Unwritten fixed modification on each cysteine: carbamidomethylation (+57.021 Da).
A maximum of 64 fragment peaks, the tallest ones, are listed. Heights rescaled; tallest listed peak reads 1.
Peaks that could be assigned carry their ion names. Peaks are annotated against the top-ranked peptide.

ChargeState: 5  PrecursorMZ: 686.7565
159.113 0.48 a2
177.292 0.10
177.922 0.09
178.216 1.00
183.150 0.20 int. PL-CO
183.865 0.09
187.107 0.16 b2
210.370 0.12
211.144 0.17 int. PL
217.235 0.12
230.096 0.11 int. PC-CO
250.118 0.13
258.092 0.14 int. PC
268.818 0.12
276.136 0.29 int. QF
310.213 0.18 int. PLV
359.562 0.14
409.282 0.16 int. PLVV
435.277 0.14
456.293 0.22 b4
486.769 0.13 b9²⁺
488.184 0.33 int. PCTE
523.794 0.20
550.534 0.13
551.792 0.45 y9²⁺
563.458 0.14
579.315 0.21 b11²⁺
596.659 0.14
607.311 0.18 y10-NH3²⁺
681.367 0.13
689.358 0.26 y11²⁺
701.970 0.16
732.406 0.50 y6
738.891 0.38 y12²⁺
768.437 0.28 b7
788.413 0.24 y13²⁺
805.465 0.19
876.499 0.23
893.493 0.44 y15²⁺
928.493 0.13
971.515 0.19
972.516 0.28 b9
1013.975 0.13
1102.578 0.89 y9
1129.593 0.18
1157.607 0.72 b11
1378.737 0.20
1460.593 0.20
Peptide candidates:
  SVLRPSQFGGQPCTEPLVVFQPCIPSKLCK (0.90)
Monoisotopic mass: 3428.7407 Da | Precursor mass error: +1.6 ppm | Intensity explained: 63% | Backbone bonds with an ion: 11 of 29 | Measured neutral mass: 3428.746 Da | Stretches of unproven order: S1-V2, L3-R4, P5-Q7, F8-G9, G10-Q11, P12-E15, P16-L17, F20-Q21, P22-I24, P25-K30

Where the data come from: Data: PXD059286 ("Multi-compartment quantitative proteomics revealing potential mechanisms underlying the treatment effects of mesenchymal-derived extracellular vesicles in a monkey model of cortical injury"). Source species: Macaca mulatta. Recorded for this sample: material: depleted plasma; health: cortical injury of primary motor cortex; time: 14 days after injury (before second infusion). Proteolysis was carried out with trypsin. Mass spectrometer Orbitrap Fusion Lumos, fragmentation HCD.